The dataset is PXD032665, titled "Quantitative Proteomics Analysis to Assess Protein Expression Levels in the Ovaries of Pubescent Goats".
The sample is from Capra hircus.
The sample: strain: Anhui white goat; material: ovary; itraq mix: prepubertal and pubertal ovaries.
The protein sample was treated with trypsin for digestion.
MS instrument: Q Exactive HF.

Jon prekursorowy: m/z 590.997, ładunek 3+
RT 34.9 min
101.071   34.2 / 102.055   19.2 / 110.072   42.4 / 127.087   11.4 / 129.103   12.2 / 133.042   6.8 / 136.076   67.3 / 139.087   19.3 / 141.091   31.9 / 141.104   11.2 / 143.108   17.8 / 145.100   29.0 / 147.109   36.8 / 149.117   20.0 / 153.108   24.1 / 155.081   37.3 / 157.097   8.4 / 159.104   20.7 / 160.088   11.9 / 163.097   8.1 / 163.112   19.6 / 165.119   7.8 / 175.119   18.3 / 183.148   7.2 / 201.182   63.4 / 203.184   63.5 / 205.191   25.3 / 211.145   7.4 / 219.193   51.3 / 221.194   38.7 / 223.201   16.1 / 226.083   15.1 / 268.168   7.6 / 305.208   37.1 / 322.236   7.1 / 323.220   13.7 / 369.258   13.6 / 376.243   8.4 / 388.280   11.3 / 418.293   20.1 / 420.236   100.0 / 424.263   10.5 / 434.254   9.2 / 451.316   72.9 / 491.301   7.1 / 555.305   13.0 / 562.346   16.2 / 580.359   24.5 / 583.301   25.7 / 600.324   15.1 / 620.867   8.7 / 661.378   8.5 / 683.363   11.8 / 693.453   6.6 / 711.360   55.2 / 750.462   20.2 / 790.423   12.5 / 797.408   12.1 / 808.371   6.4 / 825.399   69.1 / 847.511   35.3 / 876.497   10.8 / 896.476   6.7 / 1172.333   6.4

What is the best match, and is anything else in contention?
- [iTRAQ8plex]-DYQNVPGIEK[iTRAQ8plex] (prob. 0.99)

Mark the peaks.
101.071 [Q immonium] | 102.055 [E immonium] | 136.076 [Y immonium] | 420.236 [b1] | 424.263 [y5 2+] | 451.316 [y1] | 555.305 [a2] | 562.346 [y2-H2O] | 580.359 [y2] | 583.301 [b2] | 683.363 [a3] | 693.453 [y3] | 711.360 [b3] | 750.462 [y4] | 797.408 [a4] | 808.371 [b4-NH3] | 825.399 [b4] | 847.511 [y5]

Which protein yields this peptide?
Small ribosomal subunit protein uS15m (MRPS15, A0A452EXZ4), residues 77 to 86; number of other genes with the same peptide: 3.

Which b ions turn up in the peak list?
b1, b2, b3 and b4.